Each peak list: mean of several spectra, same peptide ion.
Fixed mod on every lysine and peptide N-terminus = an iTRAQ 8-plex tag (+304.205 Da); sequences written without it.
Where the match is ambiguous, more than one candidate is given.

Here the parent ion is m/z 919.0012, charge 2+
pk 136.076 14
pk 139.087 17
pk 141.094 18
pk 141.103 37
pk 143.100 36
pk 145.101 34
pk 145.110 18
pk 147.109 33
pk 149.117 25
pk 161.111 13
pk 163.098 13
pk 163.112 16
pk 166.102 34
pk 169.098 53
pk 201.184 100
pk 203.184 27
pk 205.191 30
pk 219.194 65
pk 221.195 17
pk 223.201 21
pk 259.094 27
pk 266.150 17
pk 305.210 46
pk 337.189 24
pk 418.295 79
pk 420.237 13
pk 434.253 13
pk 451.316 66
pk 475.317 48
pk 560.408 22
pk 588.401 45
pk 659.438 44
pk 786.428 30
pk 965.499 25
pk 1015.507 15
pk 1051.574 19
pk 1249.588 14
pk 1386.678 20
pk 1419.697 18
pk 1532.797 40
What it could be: {"LGLAYGGDGYDK": "99%"}
Elemental formula: C69[13C]14H129N19[15N]2O25
Matched intensity: 39%
Bonds covered: 7 of 11
Protein: ATP-dependent RNA helicase RhlB (rhlB, P0A8J8)
Protein positions: 115-126
Marked peaks: 418.295 b1+, 451.316 y1+, 475.317 b2+, 305.210 whole tag, 588.401 b3+, 659.438 b4+, 786.428 y4+, 560.408 a3+, 1386.678 b11+, 1051.574 b8+, 1419.697 y11+, 1015.507 y7+, 1249.588 y9+, 136.076 immonium Y

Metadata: Taxon: Escherichia coli. Fragmentation by HCD.